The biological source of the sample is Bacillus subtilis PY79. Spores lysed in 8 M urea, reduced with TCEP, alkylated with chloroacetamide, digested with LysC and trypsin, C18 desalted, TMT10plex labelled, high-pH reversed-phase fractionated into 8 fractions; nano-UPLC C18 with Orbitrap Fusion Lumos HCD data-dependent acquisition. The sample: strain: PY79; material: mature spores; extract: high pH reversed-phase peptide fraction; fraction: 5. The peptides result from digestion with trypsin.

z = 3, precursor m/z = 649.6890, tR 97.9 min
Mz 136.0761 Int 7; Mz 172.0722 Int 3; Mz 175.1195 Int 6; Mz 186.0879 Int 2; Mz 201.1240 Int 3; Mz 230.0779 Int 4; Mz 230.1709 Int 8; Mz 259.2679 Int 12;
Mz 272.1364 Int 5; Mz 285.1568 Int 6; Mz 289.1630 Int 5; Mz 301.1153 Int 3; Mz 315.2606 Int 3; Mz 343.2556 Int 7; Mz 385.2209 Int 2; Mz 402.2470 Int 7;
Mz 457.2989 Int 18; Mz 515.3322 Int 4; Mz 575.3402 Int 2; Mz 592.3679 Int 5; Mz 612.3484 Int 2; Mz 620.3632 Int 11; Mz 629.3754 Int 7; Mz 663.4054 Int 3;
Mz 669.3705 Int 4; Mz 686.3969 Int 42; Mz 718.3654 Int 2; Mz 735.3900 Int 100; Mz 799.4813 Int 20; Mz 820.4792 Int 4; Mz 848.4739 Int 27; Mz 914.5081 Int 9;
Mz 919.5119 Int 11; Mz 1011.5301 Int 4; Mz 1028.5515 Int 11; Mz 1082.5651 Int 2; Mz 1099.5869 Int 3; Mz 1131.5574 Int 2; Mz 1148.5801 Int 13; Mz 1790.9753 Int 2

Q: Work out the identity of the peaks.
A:
175.12  y1
289.16  y2
402.25  y3
515.33  y4
629.38  y5
686.40  y6
799.48  y7
914.51  y8
1028.55  y9
1099.59  y10
343.26  b1
457.30  b2
620.36  b3
735.39  b4
848.47  b5
919.51  b6
1148.58  b8
272.14  y2-NH3
385.22  y3-NH3
612.35  y5-NH3
669.37  y6-NH3
1011.53  y9-NH3
1082.57  y10-NH3
718.37  b4-NH3
1131.56  b8-NH3
315.26  a1
592.37  a3
820.48  a5
172.07  int GN
186.09  int AN
230.08  int ND
285.16  int LGN
301.12  int AND
136.08  Y immonium
230.17  cleaved tag

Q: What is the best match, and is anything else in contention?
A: [+229.1629]-INYDLANDLGNLLNR, high, 99%

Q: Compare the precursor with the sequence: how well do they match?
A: The mass error is +1.4 ppm, as the calculated m/z is 649.6881.

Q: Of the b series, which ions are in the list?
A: b1, b2, b3, b4, b5, b6 and b8.

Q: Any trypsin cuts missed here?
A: Missed cleavages: none.